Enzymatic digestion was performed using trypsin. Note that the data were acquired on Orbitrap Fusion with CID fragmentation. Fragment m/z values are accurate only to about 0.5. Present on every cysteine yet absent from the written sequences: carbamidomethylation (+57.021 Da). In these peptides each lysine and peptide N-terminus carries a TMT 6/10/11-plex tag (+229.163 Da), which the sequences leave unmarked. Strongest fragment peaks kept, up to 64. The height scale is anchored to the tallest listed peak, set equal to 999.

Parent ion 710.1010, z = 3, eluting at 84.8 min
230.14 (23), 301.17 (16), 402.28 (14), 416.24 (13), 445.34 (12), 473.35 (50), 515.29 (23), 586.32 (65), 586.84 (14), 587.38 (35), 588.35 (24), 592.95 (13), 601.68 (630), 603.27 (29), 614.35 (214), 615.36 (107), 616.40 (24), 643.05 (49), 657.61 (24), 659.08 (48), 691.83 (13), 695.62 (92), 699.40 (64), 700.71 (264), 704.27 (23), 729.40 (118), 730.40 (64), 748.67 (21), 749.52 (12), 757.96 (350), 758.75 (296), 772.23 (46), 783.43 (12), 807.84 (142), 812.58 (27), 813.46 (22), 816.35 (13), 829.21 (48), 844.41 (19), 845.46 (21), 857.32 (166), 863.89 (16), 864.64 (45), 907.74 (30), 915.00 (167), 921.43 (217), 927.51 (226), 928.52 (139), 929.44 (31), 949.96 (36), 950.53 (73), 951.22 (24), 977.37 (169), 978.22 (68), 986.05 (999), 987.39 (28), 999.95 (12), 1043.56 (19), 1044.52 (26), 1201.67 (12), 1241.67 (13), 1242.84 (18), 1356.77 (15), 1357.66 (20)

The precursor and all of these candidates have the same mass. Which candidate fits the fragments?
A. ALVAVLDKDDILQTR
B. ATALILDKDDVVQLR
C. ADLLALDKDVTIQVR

Option B, ATALILDKDDVVQLR. For the b and y ions, the match counts are 5 for A, 25 for B and 11 for C.

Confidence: very high
Assignments: 301.17 (b1) | 416.24 (y3) | 473.35 (b3) | 515.29 (y4) | 586.32 (b4) | 601.68 (y8 2+) | 614.35 (y5) | 615.36 (y5 iso1) | 643.05 (b8 2+) | 659.08 (y9 2+) | 699.40 (b5) | 700.71 (b9 2+) | 704.27 (precursor-H2O 3+) | 729.40 (y6) | 730.40 (y6 iso1) | 757.96 (b10 2+) | 807.84 (b11 2+) | 812.58 (b6) | 844.41 (y7) | 857.32 (b12 2+) | 915.00 (y14 2+) | 921.43 (b13 2+) | 927.51 (b7) | 928.52 (b7 iso1) | 977.37 (b14 2+) | 1201.67 (y8)